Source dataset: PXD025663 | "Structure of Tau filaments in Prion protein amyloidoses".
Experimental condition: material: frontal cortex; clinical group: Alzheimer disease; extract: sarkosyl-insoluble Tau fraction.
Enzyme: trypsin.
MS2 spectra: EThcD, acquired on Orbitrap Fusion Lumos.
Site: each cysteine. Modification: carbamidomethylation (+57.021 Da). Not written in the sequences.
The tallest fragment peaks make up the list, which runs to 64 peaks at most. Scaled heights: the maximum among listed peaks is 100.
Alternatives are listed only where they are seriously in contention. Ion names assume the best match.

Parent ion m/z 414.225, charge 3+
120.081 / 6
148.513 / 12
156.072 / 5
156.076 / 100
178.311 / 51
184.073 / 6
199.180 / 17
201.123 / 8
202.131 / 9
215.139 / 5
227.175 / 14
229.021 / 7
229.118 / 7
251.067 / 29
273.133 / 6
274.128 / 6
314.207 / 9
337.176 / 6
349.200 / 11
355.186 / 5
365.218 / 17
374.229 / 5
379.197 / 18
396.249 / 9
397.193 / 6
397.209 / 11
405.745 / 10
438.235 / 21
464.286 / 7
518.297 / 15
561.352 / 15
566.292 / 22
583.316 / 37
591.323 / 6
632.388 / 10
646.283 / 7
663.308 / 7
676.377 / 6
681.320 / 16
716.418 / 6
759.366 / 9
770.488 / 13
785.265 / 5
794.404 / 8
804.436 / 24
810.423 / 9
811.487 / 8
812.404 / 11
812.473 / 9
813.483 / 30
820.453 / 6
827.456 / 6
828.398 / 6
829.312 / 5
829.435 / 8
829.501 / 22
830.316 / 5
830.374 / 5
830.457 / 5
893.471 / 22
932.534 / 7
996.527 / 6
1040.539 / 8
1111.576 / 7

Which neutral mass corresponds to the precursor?
M = (m/z − 1.00728) × 3 = 1239.653 Da.

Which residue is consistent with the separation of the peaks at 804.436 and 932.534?
The residue mass of lysine (K) is 128.095, which matches the gap of 128.098.

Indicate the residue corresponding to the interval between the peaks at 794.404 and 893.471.
Delta = 99.067; match: valine (V) (residue mass 99.068).

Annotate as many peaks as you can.
365.22 = y3 +FAK | 464.29 = y4 +V | 820.45 = y8 | 202.13 = z2 +AK | 349.20 = z3 +F | 561.35 = z5 +LV | 676.38 = z6 +D | 804.44 = z8 +AG | 932.53 = z9 +K | 438.24 = c3 +EYK | 566.29 = c5 +AG | 681.32 = c6 +D | 794.40 = c7 +L | 893.47 = c8 +V | 1040.54 = c9 +F | 1111.58 = c10 +A | 201.12 = y2-NH3 | 646.28 = b6-H2O | 759.37 = b7-H2O | 120.08 = Imm-F

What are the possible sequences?
EYKAGDLVFAK
Match probability: 99%
Alternative assignments: none found